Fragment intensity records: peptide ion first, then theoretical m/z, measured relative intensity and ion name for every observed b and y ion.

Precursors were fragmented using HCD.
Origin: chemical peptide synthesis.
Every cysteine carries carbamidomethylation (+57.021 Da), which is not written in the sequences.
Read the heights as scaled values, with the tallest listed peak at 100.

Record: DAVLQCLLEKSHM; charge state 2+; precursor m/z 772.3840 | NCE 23
> 150.058 1.3 "y1+"
> 187.071 12.1 "b2+"
> 286.140 51.3 "b3+"
> 287.117 23.9 "y2+"
> 374.149 16.4 "y3+"
> 399.224 21.3 "b4+"
> 502.244 31.8 "y4+"
> 527.282 7.9 "b5+"
> 573.276 14.6 "y9++"
> 629.818 56.1 "y10++"
> 631.287 20.5 "y5+"
> 679.352 30.1 "y11++"
> 687.313 7.2 "b6+"
> 697.858 100.0 "b12++"
> 714.871 29.5 "y12++"
> 744.371 17.4 "y6+"
> 800.397 7.6 "b7+"
> 857.455 10.5 "y7+"
> 913.481 8.0 "b8+"
> 1017.486 21.3 "y8+"
> 1042.524 10.7 "b9+"
> 1145.544 15.3 "y9+"
> 1170.619 1.5 "b10+"
> 1257.651 7.4 "b11+"
> 1258.628 9.3 "y10+"

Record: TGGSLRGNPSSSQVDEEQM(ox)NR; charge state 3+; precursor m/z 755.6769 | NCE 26
> 159.076 2.4 "b2+"
> 175.119 4.1 "y1+"
> 216.098 7.1 "b3+"
> 282.632 0.6 "y4++"
> 289.162 7.7 "y2+"
> 303.130 2.8 "b4+"
> 372.193 2.1 "b8++"
> 411.674 1.0 "y6++"
> 416.214 0.6 "b5+"
> 420.720 4.4 "b9++"
> 436.197 10.7 "y3+"
> 464.236 14.7 "b10++"
> 469.188 6.2 "y7++"
> 507.752 14.2 "b11++"
> 518.722 9.9 "y8++"
> 551.268 11.4 "b12++"
> 564.256 15.9 "y4+"
> 572.315 4.5 "b6+"
> 582.751 6.0 "y9++"
> 615.297 54.0 "b13++"
> 626.267 11.6 "y10++"
> 664.831 50.0 "b14++"
> 669.783 2.9 "y11++"
> 693.298 20.3 "y5+"
> 722.345 13.7 "b15++"
> 743.379 53.5 "b8+"
> 761.826 29.4 "y13++"
> 786.866 11.4 "b16++"
> 822.341 19.2 "y6+"
> 847.358 1.0 "y15++"
> 851.387 7.5 "b17++"
> 915.417 4.5 "b18++"
> 925.408 0.7 "y16++"
> 927.464 17.0 "b10+"
> 937.368 100.0 "y7+"
> 981.950 0.9 "y17++"
> 988.934 2.3 "b19++"
> 1014.496 22.5 "b11+"
> 1036.436 49.3 "y8+"
> 1053.977 2.3 "y19++"
> 1101.528 13.7 "b12+"
> 1164.495 8.9 "y9+"
> 1229.587 11.4 "b13+"
> 1251.527 7.2 "y10+"
> 1328.655 3.3 "b14+"
> 1338.559 6.1 "y11+"

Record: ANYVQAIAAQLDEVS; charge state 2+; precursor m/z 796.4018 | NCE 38
> 106.050 7.1 "y1+"
> 186.087 95.8 "b2+"
> 205.118 27.8 "y2+"
> 349.151 100.0 "b3+"
> 448.219 27.1 "b4+"
> 576.278 14.5 "b5+"
> 647.315 42.1 "b6+"
> 760.399 15.9 "b7+"
> 831.436 13.5 "b8+"
> 902.473 8.6 "b9+"
> 1030.532 4.3 "b10+"

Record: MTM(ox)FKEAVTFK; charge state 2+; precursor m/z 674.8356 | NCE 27
> 147.113 90.0 "y1+"
> 233.095 18.0 "b2+"
> 294.181 49.2 "y2+"
> 328.151 11.3 "b5++"
> 380.131 15.6 "b3+"
> 395.229 39.9 "y3+"
> 494.297 21.7 "y4+"
> 558.792 100.0 "y9++"
> 565.334 19.3 "y5+"
> 609.315 76.9 "y10++"
> 694.377 52.3 "y6+"
> 784.337 17.9 "b6+"
> 822.472 42.4 "y7+"
> 855.374 14.6 "b7+"
> 954.442 19.6 "b8+"
> 969.540 50.3 "y8+"
> 1055.490 16.1 "b9+"
> 1116.576 29.8 "y9+"
> 1202.558 19.1 "b10+"

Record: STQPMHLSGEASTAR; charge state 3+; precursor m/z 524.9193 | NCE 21
> 189.087 13.3 "b2+"
> 317.146 6.2 "b3+"
> 505.273 5.4 "y5+"
> 514.760 5.1 "y10++"
> 534.743 5.2 "b10++"
> 628.806 100.0 "y12++"
> 691.337 5.6 "y7+"
> 692.836 29.1 "y13++"
> 778.369 4.7 "y8+"